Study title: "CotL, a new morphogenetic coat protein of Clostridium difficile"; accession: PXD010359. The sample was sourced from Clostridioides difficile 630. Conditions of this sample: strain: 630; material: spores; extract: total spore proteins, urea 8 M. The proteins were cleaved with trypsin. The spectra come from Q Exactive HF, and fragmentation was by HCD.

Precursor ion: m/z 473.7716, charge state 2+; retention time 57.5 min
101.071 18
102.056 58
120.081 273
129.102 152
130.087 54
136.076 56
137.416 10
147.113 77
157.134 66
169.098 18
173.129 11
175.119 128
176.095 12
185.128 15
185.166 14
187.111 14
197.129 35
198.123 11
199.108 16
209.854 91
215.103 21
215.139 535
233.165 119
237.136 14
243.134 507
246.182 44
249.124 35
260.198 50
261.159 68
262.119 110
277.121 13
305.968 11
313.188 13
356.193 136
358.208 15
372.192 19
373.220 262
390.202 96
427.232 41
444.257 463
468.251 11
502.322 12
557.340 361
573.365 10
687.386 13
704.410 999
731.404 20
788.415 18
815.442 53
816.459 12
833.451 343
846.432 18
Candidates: {"IEFLAPTR": 0.99}
Theoretical neutral mass: 945.5284 Da; Mass error: +0.3 ppm; Explained intensity: 83%; Backbone bonds with an ion: 6 of 7; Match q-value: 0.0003; Protein match: Large ribosomal subunit assembly factor BipA (bipA, Q185Q6); Taxon: Clostridioides difficile; Measured neutral mass: 945.529 Da
Assignments:
102.056 → Imm-E
120.081 → Imm-F
157.134 → internal LA-CO
169.098 → internal AP
175.119 → y1+
185.128 → internal LA
199.108 → internal PT
215.139 → a2+
233.165 → internal FL-CO
243.134 → b2+
249.124 → internal EF-CO
261.159 → internal FL
277.121 → internal EF
356.193 → y3-NH3+
372.192 → b3-H2O+
373.220 → y3+
390.202 → b3+
427.232 → y4-NH3+
444.257 → y4+
557.340 → y5+
687.386 → y6-NH3+
704.410 → y6+
815.442 → y7-H2O+
833.451 → y7+